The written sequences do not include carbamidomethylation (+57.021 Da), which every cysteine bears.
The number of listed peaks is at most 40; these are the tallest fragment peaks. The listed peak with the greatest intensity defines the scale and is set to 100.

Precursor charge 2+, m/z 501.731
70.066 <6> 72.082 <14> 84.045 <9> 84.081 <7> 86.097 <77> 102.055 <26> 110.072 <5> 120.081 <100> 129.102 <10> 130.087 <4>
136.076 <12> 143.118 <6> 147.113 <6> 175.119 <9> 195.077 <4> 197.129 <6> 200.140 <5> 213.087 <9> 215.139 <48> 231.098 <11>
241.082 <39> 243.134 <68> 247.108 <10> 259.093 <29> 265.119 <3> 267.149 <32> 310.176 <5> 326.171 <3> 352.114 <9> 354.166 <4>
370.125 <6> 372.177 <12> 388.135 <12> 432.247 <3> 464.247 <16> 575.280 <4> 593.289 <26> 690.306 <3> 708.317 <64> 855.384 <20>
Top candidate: FFDETSTR (prob. 99%)
Formula: C44H63N11O16
Calculated mass: 1001.4454 Da
Backbone bonds with an ion: 5 of 7
Measured neutral mass: 1001.447 Da
Residues the ladder does not order: T5-T7
Fragment assignments: 175.119 -> y(1), 464.247 -> y(4), 593.289 -> y(5), 708.317 -> y(6), 855.384 -> y(7), 575.280 -> y(5)-H2O, 690.306 -> y(6)-H2O, 267.149 -> a(2), 84.045 -> imm(E-H2O), 102.055 -> imm(E), 120.081 -> imm(F)

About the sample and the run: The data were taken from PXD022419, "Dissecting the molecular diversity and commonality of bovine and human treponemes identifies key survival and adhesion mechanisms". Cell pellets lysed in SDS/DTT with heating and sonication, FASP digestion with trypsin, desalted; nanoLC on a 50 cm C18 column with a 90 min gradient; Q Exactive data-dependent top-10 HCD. Sample details: organism: Treponema phagedenis; material: cell pellet. The digesting enzyme was trypsin. Mass spectrometer: Q Exactive.